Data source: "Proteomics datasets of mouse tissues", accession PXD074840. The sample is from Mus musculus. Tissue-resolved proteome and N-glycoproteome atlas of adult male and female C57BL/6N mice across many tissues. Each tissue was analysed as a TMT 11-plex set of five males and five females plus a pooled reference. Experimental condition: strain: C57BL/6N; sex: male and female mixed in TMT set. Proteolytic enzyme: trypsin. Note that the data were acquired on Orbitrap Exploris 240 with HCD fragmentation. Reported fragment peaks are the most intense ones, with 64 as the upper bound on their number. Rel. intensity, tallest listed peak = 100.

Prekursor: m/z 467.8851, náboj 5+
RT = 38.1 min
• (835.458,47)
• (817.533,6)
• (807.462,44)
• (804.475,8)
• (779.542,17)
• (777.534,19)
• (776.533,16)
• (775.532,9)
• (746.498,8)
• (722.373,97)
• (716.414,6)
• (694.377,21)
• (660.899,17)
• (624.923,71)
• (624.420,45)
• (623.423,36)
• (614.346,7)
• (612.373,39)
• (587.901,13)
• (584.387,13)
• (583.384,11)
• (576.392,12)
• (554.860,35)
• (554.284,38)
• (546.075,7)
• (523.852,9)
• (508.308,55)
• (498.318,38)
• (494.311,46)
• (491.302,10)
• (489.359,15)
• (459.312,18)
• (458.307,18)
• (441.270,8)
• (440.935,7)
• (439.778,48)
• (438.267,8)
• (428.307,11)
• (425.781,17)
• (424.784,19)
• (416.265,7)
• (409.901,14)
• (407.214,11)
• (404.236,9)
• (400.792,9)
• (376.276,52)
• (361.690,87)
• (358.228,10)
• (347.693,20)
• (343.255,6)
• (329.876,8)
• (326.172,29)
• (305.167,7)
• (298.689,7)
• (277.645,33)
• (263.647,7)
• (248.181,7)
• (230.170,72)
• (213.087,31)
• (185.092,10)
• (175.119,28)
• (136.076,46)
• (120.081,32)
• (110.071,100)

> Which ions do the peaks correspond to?
m/z 376.276: y1
m/z 491.302: y2
m/z 424.784: y3^2
m/z 498.318: y4^2
m/z 554.860: y5^2
m/z 612.373: y6^2
m/z 660.899: y7^2
m/z 440.935: y7^3
m/z 358.228: b1
m/z 439.778: b3^2
m/z 508.308: b4^2
m/z 614.346: b6^2
m/z 409.901: b6^3
m/z 326.172: internal-PDI
m/z 110.071: Imm-H
m/z 120.081: Imm-F
m/z 136.076: Imm-Y
m/z 230.170: tag ion
m/z 441.270: y7^3 iso1

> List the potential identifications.
[+229.1629]-QYK[+229.1629]HPDIFK[+229.1629]DK[+229.1629] (firm)